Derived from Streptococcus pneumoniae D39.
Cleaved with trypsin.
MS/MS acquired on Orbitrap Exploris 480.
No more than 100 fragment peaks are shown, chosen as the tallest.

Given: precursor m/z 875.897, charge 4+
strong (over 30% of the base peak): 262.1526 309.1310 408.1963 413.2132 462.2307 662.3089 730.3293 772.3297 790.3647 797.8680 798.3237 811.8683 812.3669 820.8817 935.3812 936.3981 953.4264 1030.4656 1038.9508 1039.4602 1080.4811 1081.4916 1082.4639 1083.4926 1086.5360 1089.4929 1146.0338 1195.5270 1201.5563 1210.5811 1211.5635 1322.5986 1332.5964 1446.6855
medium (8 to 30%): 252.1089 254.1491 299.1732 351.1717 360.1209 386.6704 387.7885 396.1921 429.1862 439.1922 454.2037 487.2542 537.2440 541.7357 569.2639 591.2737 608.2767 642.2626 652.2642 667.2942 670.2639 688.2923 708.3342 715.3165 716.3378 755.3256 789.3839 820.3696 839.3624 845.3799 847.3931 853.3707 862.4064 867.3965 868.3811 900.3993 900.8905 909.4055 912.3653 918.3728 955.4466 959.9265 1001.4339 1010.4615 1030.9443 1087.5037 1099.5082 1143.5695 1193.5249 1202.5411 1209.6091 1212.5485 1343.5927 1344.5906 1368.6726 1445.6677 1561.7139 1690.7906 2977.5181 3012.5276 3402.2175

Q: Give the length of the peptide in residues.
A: The peptide has 30 residues.

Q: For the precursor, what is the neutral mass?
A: Evaluating 4 × (m/z − 1.00728) gives 3499.559 Da.

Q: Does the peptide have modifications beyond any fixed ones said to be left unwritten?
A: Yes, record oxidation on M7.

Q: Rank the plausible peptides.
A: QGINPDM(ox)YFQITGTTQEDLHNQYQAEAESR
How sure: very high, 99%
Lower-ranked matches: nothing close

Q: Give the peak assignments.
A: {"262.1526": "y2", "462.2307": "y4", "591.2737": "y5", "662.3089": "y6", "790.3647": "y7", "953.4264": "y8", "1081.4916": "y9", "1195.5270": "y10", "1332.5964": "y11", "1445.6677": "y12", "845.3799": "y14++", "909.4055": "y15++", "959.9265": "y16++", "1010.4615": "y17++", "1038.9508": "y18++", "1089.4929": "y19++", "1146.0338": "y20++", "299.1732": "b3", "413.2132": "b4", "772.3297": "b7", "935.3812": "b8", "1082.4639": "b9", "936.3981": "y8-NH3", "900.3993": "y15-H2O++", "900.8905": "y15-NH3++", "1001.4339": "y17-H2O++", "1030.4656": "y18-NH3++", "1080.4811": "y19-H2O++", "396.1921": "b4-NH3", "608.2767": "b6-NH3", "708.3342": "b7-CH4SO", "918.3728": "b8-NH3", "1201.5563": "b21-H2O++", "252.1089": "int(HN)", "360.1209": "int(PDM(ox))", "1039.4602": "y18++ 13C"}

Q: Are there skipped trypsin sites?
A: None were missed.

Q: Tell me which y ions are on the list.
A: y2, y4, y5, y6, y7, y8, y9, y10, y11, y12, y14, y15, y16, y17, y18, y19 and y20.

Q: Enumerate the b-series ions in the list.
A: b3, b4, b7, b8 and b9.